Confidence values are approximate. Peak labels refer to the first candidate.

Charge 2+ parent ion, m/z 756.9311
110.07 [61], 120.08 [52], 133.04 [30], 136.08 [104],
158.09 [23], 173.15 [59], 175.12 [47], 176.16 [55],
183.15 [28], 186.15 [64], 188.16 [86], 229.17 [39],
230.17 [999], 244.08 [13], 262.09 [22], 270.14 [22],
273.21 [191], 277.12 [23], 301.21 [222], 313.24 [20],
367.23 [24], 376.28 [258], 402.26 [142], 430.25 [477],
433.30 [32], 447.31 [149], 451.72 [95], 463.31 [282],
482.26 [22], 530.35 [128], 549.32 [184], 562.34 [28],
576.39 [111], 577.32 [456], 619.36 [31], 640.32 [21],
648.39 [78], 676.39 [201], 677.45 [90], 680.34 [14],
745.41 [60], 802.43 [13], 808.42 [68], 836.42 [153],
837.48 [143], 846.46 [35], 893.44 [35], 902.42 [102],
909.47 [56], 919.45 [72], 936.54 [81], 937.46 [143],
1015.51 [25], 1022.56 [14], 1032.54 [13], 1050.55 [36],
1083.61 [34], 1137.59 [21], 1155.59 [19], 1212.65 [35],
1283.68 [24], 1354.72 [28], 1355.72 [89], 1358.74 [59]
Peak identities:
| m/z | ion |
|---|---|
| 376.28 | y1 |
| 463.31 | y2 |
| 576.39 | y3 |
| 677.45 | y4 |
| 837.48 | y5 |
| 936.54 | y6 |
| 1083.61 | y7 |
| 1212.65 | y8 |
| 301.21 | b1 |
| 430.25 | b2 |
| 577.32 | b3 |
| 676.39 | b4 |
| 836.42 | b5 |
| 937.46 | b6 |
| 1050.55 | b7 |
| 1137.59 | b8 |
| 919.45 | b6-H2O |
| 1032.54 | b7-H2O |
| 273.21 | a1 |
| 402.26 | a2 |
| 549.32 | a3 |
| 648.39 | a4 |
| 808.42 | a5 |
| 909.47 | a6 |
| 1022.56 | a7 |
| 244.08 | C[Carbamidomethyl]T-H2O internal |
| 262.09 | C[Carbamidomethyl]T internal |
| 277.12 | EF internal |
| 120.08 | immonium F |
| 133.04 | immonium C(cam) |
| 230.17 | tag ion |
Candidate: [TMT6plex]-AEFVC[Carbamidomethyl]TISK[TMT6plex] (0.99)
Modifications: a TMT 6/10/11-plex tag on the N-terminus, carbamidomethylation on C5 and a TMT 6/10/11-plex tag on K9 | Elemental formula: C62[13C]8H115N13[15N]2O19S | Monoisotopic mass: 1511.8423 Da | Mass error: +3.5 ppm | Intensity explained: 74% | Protein match: Titin (Ttn, A2ASS6) | Residues whose order the peaks leave open: none

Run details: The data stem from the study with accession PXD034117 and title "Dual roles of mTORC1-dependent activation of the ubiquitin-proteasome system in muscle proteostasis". Source species: Mus musculus. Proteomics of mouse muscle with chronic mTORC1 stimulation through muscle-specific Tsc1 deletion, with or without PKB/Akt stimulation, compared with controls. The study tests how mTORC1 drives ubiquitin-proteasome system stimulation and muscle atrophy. Sample details: material: skeletal muscle. Digestion enzyme: trypsin. Measured on Q Exactive HF.